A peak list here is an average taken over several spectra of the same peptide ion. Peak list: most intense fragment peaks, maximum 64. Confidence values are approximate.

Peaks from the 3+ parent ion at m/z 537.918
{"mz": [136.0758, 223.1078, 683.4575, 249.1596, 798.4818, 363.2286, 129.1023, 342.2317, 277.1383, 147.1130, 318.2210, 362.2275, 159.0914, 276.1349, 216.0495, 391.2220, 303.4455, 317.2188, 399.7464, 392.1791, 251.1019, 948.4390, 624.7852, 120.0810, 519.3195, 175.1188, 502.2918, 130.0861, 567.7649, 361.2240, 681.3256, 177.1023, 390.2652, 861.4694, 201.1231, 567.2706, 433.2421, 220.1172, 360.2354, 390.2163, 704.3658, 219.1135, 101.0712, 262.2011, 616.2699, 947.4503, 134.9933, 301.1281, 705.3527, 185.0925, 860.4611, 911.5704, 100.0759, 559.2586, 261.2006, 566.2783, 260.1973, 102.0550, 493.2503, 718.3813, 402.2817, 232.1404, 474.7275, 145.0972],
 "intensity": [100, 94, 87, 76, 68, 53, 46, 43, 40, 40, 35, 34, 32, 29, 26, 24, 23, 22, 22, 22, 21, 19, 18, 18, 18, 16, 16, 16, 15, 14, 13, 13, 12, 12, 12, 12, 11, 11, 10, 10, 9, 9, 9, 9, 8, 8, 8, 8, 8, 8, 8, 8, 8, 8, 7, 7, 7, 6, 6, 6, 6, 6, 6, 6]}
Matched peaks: 175.1188 y1, 232.1404 y2, 360.2354 y3, 705.3527 y6, 948.4390 y8, 474.7275 y8^2, 567.7649 y9^2, 624.7852 y10^2, 681.3256 y11^2, 251.1019 b2, 616.2699 y10-NH3^2, 223.1078 a2, 102.0550 imm. E, 136.0758 imm. Y, 159.0914 imm. W
Potential peptides: {"SYLNWNETEN(deam)KGR": "50%", "SYLNWN(deam)ETENKGR": "40%"}
The peaks do not settle the modification site.

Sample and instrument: The specimen is from Escherichia coli. Ion dissociation was performed by HCD.